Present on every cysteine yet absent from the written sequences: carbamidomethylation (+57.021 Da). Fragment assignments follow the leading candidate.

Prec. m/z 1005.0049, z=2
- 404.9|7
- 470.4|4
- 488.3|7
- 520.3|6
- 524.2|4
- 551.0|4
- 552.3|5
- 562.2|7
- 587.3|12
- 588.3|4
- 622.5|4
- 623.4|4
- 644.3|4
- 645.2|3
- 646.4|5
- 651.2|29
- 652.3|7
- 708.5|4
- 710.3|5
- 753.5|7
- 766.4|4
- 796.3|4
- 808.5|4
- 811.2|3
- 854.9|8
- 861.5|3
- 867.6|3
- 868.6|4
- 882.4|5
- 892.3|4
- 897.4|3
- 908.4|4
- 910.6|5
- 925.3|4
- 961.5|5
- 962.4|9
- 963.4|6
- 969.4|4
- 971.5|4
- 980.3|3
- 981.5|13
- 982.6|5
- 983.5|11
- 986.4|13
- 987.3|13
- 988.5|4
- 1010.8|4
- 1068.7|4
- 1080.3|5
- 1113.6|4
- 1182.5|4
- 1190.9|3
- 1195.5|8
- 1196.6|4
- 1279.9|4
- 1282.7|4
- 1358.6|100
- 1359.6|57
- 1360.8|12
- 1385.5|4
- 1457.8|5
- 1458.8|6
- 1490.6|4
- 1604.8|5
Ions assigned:
  404.9 b4
  520.3 y5
  524.2 a5
  552.3 b5
  587.3 y11-H2O++ or y11-NH3++
  651.2 b6
  652.3 b6 isotope
  861.5 y8
  867.6 y16++
  962.4 y9
  963.4 y9 isotope
  1358.6 y13
  1359.6 y13 isotope
  1457.8 y14
  1604.8 y15
Peptide: M(ox)GAEFVPADLTELVSSQAK (confidence 0.90)
Modifications: oxidation on M1
Monoisotopic mass: 2007.9823 Da
Precursor mass error: +6.4 ppm
Matched intensity: 50%
Bonds covered: 7 of 18
From protein: Uncharacterized protein YbjS (ybjS, P75821)
Protein positions: 43-61
Protein's organism: Escherichia coli
Precursor neutral mass: 2007.995 Da

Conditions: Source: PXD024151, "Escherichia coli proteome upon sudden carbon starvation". The sample is from Escherichia coli. The study compares the proteome of Escherichia coli in exponential growth in LB with cells that were suddenly shifted to carbon-free M9 salts for 4 hours. Each condition has two biological replicates, analysed label-free. Conditions of this sample: material: cells. Protease used: trypsin. These are CID spectra acquired on LTQ Orbitrap Elite. Fragment masses are of low resolution, good to about 0.5 m/z.